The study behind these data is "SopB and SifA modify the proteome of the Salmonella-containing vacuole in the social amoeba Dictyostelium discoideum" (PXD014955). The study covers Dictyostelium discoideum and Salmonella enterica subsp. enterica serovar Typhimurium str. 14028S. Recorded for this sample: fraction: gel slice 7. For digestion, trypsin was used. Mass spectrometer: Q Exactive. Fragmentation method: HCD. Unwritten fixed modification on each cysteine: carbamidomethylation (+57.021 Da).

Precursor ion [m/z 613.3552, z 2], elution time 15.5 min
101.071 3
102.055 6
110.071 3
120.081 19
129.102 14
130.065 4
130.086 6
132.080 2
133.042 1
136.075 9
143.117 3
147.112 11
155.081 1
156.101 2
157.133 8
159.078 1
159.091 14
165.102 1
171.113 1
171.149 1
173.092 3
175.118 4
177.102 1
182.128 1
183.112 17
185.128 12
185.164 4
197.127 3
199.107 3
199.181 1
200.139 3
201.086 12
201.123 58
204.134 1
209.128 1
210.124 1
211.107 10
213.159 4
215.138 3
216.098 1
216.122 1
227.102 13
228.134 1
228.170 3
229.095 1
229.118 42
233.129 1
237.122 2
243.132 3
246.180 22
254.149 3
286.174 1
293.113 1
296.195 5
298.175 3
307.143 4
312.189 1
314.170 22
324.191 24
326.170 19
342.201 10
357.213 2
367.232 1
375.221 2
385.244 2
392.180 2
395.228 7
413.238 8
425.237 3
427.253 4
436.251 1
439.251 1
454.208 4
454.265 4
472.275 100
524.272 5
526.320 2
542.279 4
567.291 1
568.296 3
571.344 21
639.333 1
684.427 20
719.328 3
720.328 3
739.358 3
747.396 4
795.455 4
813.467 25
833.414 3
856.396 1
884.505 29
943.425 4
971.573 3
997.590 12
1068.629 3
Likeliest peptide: Q(+0.98)VLAEIVPEVK
Est. probability: 99%
Elemental formula: C56H96N12O18
Precursor error: -0.6 ppm
Backbone bonds with an ion: 9 of 10
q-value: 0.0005
Protein: Small ribosomal subunit protein RACK1 (gpbB, P46800)
Taxon: Dictyostelium discoideum
Neutral mass: 1224.696 Da
Stretches of unproven order: Q1-V2
Identified fragments:
| m/z | ion |
|---|---|
| 102.055 | a1 |
| 129.102 | y1-H2O |
| 130.086 | y1-NH3 |
| 147.112 | y1 |
| 157.133 | internal-LA-CO |
| 173.092 | internal-AE-CO |
| 185.128 | internal-LA |
| 185.164 | internal-VL-CO |
| 197.127 | internal-VP |
| 199.107 | internal-PE-CO |
| 201.086 | internal-AE |
| 201.123 | a2 |
| 211.107 | b2-H2O |
| 213.159 | internal-VL |
| 215.138 | internal-EI-CO |
| 227.102 | internal-PE |
| 228.170 | y2-H2O |
| 229.118 | b2 |
| 243.132 | internal-EI |
| 246.180 | y2 |
| 286.174 | y5^2 |
| 314.170 | internal-LAE |
| 324.191 | b3-H2O |
| 326.170 | internal-VPE |
| 342.201 | b3 |
| 357.213 | y3-H2O |
| 375.221 | y3 |
| 385.244 | a4 |
| 395.228 | b4-H2O |
| 413.238 | b4 |
| 425.237 | internal-VPEV |
| 427.253 | internal-LAEI |
| 439.251 | internal-EIVP |
| 454.265 | y4-H2O |
| 472.275 | y4 |
| 524.272 | b5-H2O |
| 542.279 | b5 |
| 571.344 | y5 |
| 684.427 | y6 |
| 795.455 | y7-H2O |
| 813.467 | y7 |
| 884.505 | y8 |
| 997.590 | y9 |